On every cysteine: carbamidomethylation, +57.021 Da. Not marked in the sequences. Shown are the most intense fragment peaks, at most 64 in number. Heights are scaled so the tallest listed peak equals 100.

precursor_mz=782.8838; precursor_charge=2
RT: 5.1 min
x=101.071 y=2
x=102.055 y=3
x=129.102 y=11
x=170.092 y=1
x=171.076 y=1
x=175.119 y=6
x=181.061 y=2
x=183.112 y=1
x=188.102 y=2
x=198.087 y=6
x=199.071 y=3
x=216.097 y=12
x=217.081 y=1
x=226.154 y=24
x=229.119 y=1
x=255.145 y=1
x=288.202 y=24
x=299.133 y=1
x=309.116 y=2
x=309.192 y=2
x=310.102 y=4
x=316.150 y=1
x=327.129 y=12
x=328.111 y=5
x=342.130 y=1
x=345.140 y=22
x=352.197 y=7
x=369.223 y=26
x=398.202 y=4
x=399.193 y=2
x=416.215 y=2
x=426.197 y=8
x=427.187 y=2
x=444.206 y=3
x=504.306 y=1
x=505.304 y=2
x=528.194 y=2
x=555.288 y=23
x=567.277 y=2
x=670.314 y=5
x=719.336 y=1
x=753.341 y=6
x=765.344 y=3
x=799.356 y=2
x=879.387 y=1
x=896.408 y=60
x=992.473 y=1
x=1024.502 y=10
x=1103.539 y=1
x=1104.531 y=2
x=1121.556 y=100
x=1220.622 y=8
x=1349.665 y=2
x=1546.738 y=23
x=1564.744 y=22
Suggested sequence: QSEVPKPEDGEPPR, confident, 99%
Mass error: +0.1 ppm
Cleavages seen: 10 of 13
Residues whose order the peaks leave open: Q1-S2, G10-E11
Peak assignments: 101.071 (a1+); 102.055 (imm(E)); 175.119 (y1+); 188.102 (a2+); 198.087 (b2-H2O+); 199.071 (b2-NH3+); 216.097 (b2+); 217.081 (internal-SE); 226.154 (internal-PK); 229.119 (internal-EV); 255.145 (y2-NH3+); 316.150 (internal-SEV); 327.129 (b3-H2O+); 328.111 (b3-NH3+); 342.130 (internal-PED); 345.140 (b3+); 352.197 (y3-NH3+); 369.223 (y3+); 416.215 (a4+); 426.197 (b4-H2O+); 444.206 (b4+); 528.194 (internal-PEDGE); 555.288 (y5+); 567.277 (internal-PKPED); 670.314 (y6+); 799.356 (y7+); 879.387 (y8-NH3+); 896.408 (y8+); 992.473 (b9-H2O+); 1024.502 (y9+); 1103.539 (y10-H2O+); 1104.531 (y10-NH3+); 1121.556 (y10+); 1220.622 (y11+); 1349.665 (y12+)

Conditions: The digesting enzyme was trypsin. Acquisition instrument: Orbitrap Fusion Lumos.